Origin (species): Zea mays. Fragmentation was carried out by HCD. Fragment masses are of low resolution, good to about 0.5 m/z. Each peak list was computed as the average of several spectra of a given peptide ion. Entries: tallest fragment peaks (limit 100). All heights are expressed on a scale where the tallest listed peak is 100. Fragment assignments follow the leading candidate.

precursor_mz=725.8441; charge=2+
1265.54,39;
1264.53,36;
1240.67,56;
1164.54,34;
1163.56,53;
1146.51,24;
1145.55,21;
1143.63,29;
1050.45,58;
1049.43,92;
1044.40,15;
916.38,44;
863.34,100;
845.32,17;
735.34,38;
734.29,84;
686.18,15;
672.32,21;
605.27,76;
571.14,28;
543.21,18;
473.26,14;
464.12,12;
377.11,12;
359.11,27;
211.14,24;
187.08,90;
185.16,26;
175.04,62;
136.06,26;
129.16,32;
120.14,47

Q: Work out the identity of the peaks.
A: y1 (175.04), b2 (187.08), b5-NH3 (571.14), y5 (605.27), y6 (734.29), y6 M+1 (735.34), y7-H2O (845.32), y7 (863.34), y8 (1049.43), y8 M+1 (1050.45), y9-H2O or b10-H2O (1145.55), b10-NH3 or y9-NH3 (1146.51), y9 (1163.56), y9 M+1 (1164.54), y10 (1264.53)

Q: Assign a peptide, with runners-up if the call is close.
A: SVTNWEETESIR (confidence 99%)

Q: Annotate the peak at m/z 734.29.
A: You are looking at y6 at m/z 734.29, which corresponds to the last 6 residues (ETESIR), charge 1+.

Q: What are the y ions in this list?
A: y1, y5, y6, y7, y8, y9 and y10.

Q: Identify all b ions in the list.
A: b2.